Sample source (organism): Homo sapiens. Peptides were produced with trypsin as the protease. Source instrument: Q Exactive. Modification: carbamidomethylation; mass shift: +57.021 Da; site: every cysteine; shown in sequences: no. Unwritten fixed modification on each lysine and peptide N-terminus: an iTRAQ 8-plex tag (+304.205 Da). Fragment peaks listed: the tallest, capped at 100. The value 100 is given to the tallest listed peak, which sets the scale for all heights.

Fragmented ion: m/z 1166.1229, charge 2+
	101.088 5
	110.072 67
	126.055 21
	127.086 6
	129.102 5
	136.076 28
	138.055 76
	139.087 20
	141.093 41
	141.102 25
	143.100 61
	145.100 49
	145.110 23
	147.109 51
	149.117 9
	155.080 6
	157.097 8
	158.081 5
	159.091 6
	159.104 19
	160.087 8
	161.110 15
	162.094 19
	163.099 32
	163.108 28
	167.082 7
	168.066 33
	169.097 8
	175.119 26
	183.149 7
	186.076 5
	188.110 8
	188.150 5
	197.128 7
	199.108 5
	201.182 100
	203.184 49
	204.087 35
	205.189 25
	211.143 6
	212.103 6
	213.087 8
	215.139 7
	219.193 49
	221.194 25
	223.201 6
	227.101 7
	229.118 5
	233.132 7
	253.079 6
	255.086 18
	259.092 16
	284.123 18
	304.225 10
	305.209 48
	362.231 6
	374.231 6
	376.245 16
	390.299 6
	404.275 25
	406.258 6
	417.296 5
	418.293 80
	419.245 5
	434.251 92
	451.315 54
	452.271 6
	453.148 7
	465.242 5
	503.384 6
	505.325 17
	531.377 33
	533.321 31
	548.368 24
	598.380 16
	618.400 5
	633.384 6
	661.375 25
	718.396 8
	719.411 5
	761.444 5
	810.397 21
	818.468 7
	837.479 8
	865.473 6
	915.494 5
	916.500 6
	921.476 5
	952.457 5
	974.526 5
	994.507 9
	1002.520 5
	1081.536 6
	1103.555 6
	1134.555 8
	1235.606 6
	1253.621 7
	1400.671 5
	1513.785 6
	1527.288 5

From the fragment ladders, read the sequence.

Precursor m/z 1166.1229, charge 2+, neutral mass 2330.231 Da.

The y series is read from the C-terminus and starts from water plus a proton (19.018):
y1 451.315: +432.297 = K(+304.21)
y2 598.380: +147.065 = F
y3 761.444: +163.064 = Y
y4 818.468: +57.024 = G
Delta (MH+ - last y): 1512.77 = a gap, left open

b ladder (N-terminus first), start = proton (1.007):
b1 434.251: +433.244 = E with the terminal +304.21
b2 533.321: +99.070 = V
b3 661.375: +128.054 = Q
b4 718.396: +57.021 = G
b5 865.473: +147.077 = F
b6 994.507: +129.034 = E
b7 1081.536: +87.029 = S
b9 1253.621: +172.085 = maybe A + T; order not shown
b10 1400.671: +147.050 = F

b 1400.671 plus y 818.468 differs from the neutral mass plus two protons by 113.11 = L/I

Combined: EVQGFES[172.085 Da]FLGYFK. These steps give only the mass of each gap. L = Leu or Ile.

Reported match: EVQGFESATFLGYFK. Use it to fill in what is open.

172.085 = AT (calculated 172.085)
Calculated mass 2330.241 Da; observed 2330.231 Da.

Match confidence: firm, 99%
Assigned peaks:
y1	451.315
y2	598.380
y3	761.444
y4	818.468
b1	434.251
b2	533.321
b3	661.375
b4	718.396
b5	865.473
b6	994.507
b7	1081.536
b9	1253.621
b10	1400.671
b11	1513.785
b8-H2O	1134.555
b9-H2O	1235.606
a1	406.258
a2	505.325
a3	633.384
immonium Y	136.076
tag ion	305.209